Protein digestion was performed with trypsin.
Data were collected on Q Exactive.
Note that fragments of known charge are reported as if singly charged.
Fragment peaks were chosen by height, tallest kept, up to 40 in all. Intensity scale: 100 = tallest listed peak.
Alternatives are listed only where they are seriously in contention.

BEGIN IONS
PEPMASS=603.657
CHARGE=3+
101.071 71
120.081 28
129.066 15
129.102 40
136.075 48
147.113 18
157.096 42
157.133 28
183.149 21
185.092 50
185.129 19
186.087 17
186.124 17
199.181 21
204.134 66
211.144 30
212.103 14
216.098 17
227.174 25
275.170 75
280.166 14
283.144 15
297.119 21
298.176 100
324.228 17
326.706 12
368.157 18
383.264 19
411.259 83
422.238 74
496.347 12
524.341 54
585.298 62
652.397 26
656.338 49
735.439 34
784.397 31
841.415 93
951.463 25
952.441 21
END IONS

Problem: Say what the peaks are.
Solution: 147.113 (y1) | 204.134 (y2) | 275.170 (y3) | 422.238 (y4) | 585.298 (y5) | 656.338 (y6) | 784.397 (y8) | 841.415 (y9) | 185.092 (b2) | 298.176 (b3) | 411.259 (b4) | 524.341 (b5) | 652.397 (b6) | 129.102 (y1-H2O) | 186.124 (y2-H2O) | 952.441 (y10-NH3) | 280.166 (b3-H2O) | 735.439 (b7-H2O) | 157.096 (a2) | 383.264 (a4) | 496.347 (a5) | 129.066 (internal-GA) | 183.149 (internal-PI-CO) | 186.087 (internal-QG) | 199.181 (internal-II-CO) | 211.144 (internal-PI) | 216.098 (internal-SQ) | 227.174 (internal-II) | 324.228 (internal-PII) | 101.071 (Q immonium) | 120.081 (F immonium) | 136.075 (Y immonium)

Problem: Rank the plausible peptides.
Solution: SPIILQTSQGGAAYFAGK
Match confidence: high, 99%
Other contenders: nothing close

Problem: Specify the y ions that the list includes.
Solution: y1, y2, y3, y4, y5, y6, y8 and y9.